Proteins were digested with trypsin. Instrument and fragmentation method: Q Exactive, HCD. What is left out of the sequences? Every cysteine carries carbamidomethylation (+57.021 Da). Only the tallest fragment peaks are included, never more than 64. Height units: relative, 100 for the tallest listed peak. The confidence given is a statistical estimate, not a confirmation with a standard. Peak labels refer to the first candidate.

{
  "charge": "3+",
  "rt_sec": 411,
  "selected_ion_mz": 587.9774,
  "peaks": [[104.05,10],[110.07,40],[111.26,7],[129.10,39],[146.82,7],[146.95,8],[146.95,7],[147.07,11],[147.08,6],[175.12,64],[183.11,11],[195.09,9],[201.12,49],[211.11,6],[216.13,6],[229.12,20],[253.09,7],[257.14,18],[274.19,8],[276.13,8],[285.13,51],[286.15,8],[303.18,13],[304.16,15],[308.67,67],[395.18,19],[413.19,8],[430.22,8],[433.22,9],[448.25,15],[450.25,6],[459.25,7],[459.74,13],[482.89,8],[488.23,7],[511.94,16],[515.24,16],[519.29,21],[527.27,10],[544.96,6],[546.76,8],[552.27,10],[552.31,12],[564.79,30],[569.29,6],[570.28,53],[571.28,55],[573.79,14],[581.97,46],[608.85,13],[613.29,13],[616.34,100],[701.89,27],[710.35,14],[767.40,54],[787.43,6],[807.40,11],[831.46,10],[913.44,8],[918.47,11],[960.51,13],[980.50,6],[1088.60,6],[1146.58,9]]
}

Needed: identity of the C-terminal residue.
That is arginine (R).

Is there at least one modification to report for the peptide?
No.

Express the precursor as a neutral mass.
Neutral mass: 1760.910 Da; formula: (m/z − 1.00728) × 3.

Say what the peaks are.
* 104.05 = Imm-M
* 175.12 = y1
* 201.12 = a2
* 211.11 = b2-H2O
* 216.13 = internal SK
* 229.12 = b2
* 308.67 = y6(2+)
* 448.25 = y4
* 511.94 = y14(3+)
* 519.29 = y5
* 544.96 = y15(3+)
* 564.79 = b10-H2O(2+)
* 573.79 = b10(2+)
* 581.97 = prec-H2O(3+)
* 608.85 = y11(2+)
* 616.34 = y6
* 701.89 = y13(2+)
* 767.40 = y14(2+)
* 831.46 = y8
* 913.44 = b8-H2O
* 960.51 = y9
* 1088.60 = y10
* 1146.58 = b10

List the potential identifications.
EVMGEKKESKPAATTR (confidence 99%)